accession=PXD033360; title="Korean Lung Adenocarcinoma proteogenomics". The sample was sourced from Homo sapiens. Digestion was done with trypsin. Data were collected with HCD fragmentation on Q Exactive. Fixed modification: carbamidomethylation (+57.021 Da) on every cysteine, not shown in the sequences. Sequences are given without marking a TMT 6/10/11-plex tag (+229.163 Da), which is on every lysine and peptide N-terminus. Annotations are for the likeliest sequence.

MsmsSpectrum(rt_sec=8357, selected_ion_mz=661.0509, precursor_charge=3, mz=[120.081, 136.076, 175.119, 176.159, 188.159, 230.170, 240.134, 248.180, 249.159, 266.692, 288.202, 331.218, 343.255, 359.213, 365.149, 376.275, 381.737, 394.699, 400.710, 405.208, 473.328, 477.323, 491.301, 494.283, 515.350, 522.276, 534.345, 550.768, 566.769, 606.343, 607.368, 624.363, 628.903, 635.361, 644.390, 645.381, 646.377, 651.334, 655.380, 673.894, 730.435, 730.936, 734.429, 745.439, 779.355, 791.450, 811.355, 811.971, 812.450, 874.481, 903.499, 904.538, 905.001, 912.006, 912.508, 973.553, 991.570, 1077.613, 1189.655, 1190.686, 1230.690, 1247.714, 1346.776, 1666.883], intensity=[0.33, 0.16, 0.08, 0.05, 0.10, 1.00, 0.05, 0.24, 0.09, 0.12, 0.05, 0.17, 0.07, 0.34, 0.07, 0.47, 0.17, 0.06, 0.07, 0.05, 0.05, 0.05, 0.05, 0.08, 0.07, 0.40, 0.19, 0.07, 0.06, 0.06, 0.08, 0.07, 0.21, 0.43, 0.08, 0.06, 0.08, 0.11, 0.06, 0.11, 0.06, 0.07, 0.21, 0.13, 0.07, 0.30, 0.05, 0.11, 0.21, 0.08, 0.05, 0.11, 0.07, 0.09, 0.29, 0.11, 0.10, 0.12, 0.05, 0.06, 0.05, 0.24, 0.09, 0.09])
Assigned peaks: immonium Y at 136.076, tag ion at 230.170, y2++ at 266.692, y3++ at 331.218, b1 at 359.213, y1 at 376.275, y4++ at 381.737, a2 at 494.283, y2-NH3 at 515.350, b2 at 522.276, a3 at 607.368, y9++ at 624.363, b3 at 635.361, y3-NH3 at 644.390, precursor-NH3+++ at 655.380, y10++ at 673.894, y11++ at 730.435, y11++ iso1 at 730.936, b4 at 734.429, y4-NH3 at 745.439, b5 at 791.450, y12++ at 811.971, y5-NH3 at 874.481, b6 at 904.538, b7-H2O at 973.553, b7 at 991.570, y7 at 1077.613, y8 at 1190.686, y9-NH3 at 1230.690, y9 at 1247.714, y10 at 1346.776
Sequence: EYIVGLSVETERK
Confidence in the match: confident, 99%
Alternative assignments: none found
Modified residues: only the fixed ones
Formula: C83[13C]8H151N19[15N]2O27
Calculated monoisotopic mass: 1980.1297 Da
Explained intensity: 63%
From protein: Coatomer subunit alpha (COPA, P53621)
Residues: 1059-1071
Precursor neutral mass: 1980.131 Da